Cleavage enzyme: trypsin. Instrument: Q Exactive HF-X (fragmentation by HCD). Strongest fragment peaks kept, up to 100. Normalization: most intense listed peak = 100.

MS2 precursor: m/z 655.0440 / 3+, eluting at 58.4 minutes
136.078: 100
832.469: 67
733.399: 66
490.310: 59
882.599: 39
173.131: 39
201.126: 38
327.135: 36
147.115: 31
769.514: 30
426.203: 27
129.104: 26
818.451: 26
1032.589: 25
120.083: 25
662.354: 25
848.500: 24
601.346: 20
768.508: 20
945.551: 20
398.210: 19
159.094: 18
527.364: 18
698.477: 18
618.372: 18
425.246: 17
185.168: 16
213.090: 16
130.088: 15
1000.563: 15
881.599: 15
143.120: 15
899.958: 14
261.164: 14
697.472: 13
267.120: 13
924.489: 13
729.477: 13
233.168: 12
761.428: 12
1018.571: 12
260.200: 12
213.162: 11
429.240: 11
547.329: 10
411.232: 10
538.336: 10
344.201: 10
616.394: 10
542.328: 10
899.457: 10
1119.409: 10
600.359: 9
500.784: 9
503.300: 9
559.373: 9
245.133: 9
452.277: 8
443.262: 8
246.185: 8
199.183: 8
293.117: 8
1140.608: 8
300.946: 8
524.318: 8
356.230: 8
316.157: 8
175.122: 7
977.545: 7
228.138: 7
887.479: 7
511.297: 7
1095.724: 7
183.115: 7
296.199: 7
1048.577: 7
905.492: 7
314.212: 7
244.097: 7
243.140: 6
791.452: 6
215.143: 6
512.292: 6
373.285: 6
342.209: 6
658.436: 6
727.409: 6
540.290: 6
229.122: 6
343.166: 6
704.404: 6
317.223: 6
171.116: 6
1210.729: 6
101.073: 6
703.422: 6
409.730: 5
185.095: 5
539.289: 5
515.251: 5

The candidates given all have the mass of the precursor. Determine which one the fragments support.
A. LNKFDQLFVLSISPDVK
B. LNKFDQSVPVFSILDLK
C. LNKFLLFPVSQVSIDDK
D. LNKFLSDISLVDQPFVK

D. Matched b and y ions: 5 for A, 5 for B, 5 for C and 15 for D.

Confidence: almost certain
Identified fragments: Q immonium (101.073) | F immonium (120.083) | y1-H2O (129.104) | y1-NH3 (130.088) | y1 (147.115) | b2 (228.138) | y2 (246.185) | int(ISL-H2O) (296.199) | int(ISL) (314.212) | int(LSD) (316.157) | int(VDQ) (343.166) | int(PFV) (344.201) | b3 (356.230) | b7^2 (409.730) | int(LSDI) (429.240) | y4 (490.310) | b9-H2O^2 (500.784) | b4 (503.300) | y5-NH3 (601.346) | b5 (616.394) | y5 (618.372) | b6 (703.422) | y6 (733.399) | b7 (818.451) | y7 (832.469) | y8 (945.551) | b9-H2O (1000.563) | b9 (1018.571) | y9 (1032.589)